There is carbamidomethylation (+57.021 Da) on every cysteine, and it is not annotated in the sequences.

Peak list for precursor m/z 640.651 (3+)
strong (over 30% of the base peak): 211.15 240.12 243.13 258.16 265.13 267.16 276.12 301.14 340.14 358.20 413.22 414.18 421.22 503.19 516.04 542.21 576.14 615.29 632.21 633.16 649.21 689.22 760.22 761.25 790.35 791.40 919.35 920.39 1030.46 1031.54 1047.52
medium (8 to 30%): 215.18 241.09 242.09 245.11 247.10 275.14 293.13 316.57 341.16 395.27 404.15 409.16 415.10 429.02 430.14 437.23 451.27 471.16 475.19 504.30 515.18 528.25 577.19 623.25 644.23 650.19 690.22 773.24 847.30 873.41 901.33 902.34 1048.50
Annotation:
mz,ion
211.15,b2
276.12,y2
340.14,b3
413.22,y3
437.23,b7^2
451.27,y7-18^2
475.19,a4
503.19,b4
504.30,b4 M+1
515.18,y8-18^2
576.14,y4
577.19,y4 M+1
632.21,b5
633.16,b5 M+1
689.22,y5
760.22,b6
761.25,b6 M+1
790.35,y6
873.41,b7
902.34,y7-17
919.35,y7
920.39,y7 M+1
1047.52,y8
Call: PIEYEQLQETLYHEK
Estimated confidence: 0.99
Mods: none
Elemental formula: C87H130N20O29
Share of listed intensity explained: 48%
Cleavages seen: 12 of 14
Protein: Uncharacterized zinc protease YmfH (ymfH, O31766)
Protein positions: 4-18
Precursor neutral mass: 1918.931 Da
Order taken from the database: P1-I2, E14-K15

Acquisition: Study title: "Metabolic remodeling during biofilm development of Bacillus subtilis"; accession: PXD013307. The sample was obtained from Bacillus subtilis subsp. subtilis NCIB 3610 = ATCC 6051 = DSM 10. Recorded for this sample: strain: NCIB 3610; material: pellicle biofilm cells; time: 28 h. Digested with trypsin. Method used for fragmentation: HCD. Fragment masses are of low resolution, good to about 0.5 m/z.